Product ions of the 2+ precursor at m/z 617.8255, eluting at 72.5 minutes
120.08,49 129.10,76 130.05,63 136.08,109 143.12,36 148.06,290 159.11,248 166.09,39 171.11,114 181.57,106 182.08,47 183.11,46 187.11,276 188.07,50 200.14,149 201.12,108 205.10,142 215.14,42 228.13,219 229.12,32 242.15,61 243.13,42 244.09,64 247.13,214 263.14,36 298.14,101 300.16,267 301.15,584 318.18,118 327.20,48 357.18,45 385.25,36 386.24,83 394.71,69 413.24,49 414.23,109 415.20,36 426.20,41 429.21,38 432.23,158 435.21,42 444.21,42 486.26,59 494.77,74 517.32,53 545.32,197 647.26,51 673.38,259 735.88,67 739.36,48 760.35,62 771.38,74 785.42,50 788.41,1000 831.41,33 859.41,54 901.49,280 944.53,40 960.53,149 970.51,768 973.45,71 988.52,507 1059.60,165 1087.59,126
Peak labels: 120.08 immonium F; 130.05 y1-H2O; 148.06 y1; 159.11 int. SV-CO; 183.11 int. IS-H2O; 187.11 int. SV; 201.12 int. IS; 229.12 y2-H2O; 242.15 int. QI; 244.09 int. QD; 247.13 y2; 357.18 int. IQD; 394.71 b6(2+); 432.23 b3; 494.77 b8(2+); 517.32 a4; 545.32 b4; 673.38 b5; 771.38 b6-NH3; 788.41 b6; 901.49 b7; 960.53 a8; 970.51 b8-H2O; 988.52 b8; 1059.60 a9; 1087.59 b9
Assignment: RFQIQDISVE
Probability correct: 99%
Modifications: none
Molecular formula: C54H87N15O18
Calculated monoisotopic mass: 1233.6354 Da
Matched intensity: 62%
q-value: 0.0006
Observed mass: 1233.636 Da
Termini: one end was not made by the enzyme

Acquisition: Organism of origin: Homo sapiens. The sample was digested using chymotrypsin. Run on Orbitrap Eclipse, fragmented with HCD.